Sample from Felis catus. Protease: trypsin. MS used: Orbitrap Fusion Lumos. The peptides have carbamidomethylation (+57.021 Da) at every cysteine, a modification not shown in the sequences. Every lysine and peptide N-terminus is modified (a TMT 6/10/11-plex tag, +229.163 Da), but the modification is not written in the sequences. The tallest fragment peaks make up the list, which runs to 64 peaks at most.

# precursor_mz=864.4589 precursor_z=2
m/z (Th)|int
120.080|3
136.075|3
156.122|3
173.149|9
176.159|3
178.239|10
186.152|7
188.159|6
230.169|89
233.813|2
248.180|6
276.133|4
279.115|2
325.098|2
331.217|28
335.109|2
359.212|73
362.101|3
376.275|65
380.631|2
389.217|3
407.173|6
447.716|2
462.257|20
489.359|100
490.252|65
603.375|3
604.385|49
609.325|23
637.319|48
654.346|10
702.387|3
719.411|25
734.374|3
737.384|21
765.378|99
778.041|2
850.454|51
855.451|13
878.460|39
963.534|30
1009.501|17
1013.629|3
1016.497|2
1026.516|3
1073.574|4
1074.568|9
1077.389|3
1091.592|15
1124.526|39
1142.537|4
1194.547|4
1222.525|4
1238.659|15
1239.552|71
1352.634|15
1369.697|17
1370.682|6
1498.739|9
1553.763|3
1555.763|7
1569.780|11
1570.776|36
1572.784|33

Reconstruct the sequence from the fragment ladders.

Neutral mass 1726.903 Da (precursor m/z 864.4589, 2+).

y ions, from the C-terminus, starting at water plus a proton (19.018):
y1 376.275: +357.257 = K(+229.16)
y2 489.359: +113.084 = L/I
y3 604.385: +115.026 = D
y4 719.411: +115.026 = D
y5 850.454: +131.043 = M
y6 963.534: +113.080 = L/I
y7 1091.592: +128.058 = Q
y8 1238.659: +147.067 = F
y9 1369.697: +131.038 = M
From: last y ion; to: whole peptide (MH+); difference: 358.21 = E with the terminal +229.16

b series (read from the N-terminus; start 1.007, a proton):
b1 359.212: +358.205 = E with the terminal +229.16
b2 490.252: +131.040 = M
b3 637.319: +147.067 = F
b4 765.378: +128.059 = Q
b5 878.460: +113.082 = L/I
b6 1009.501: +131.041 = M
b7 1124.526: +115.025 = D
b8 1239.552: +115.026 = D
b9 1352.634: +113.082 = L/I
Difference between MH+ less water and the last b ion: 357.27 = K(+229.16)

The assignment is EMFQIMDDIK, and calculation gives its mass as 1726.904 Da. The mass differences alone cannot distinguish L from I.

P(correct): 99%
Ions assigned:
m/z 120.080: Imm-F
m/z 230.169: tag ion
m/z 276.133: int FQ
m/z 279.115: int MF
m/z 331.217: a1
m/z 359.212: b1
m/z 362.101: int MDD
m/z 376.275: y1
m/z 389.217: int FQI
m/z 407.173: int MFQ
m/z 462.257: a2
m/z 489.359: y2
m/z 490.252: b2
m/z 604.385: y3
m/z 609.325: a3
m/z 637.319: b3
m/z 702.387: y4-NH3
m/z 719.411: y4
m/z 737.384: a4
m/z 765.378: b4
m/z 850.454: y5
m/z 855.451: parent-H2O^2+
m/z 878.460: b5
m/z 963.534: y6
m/z 1009.501: b6
m/z 1073.574: y7-H2O
m/z 1074.568: y7-NH3
m/z 1091.592: y7
m/z 1124.526: b7
m/z 1222.525: b8-NH3
m/z 1238.659: y8
m/z 1239.552: b8
m/z 1352.634: b9
m/z 1369.697: y9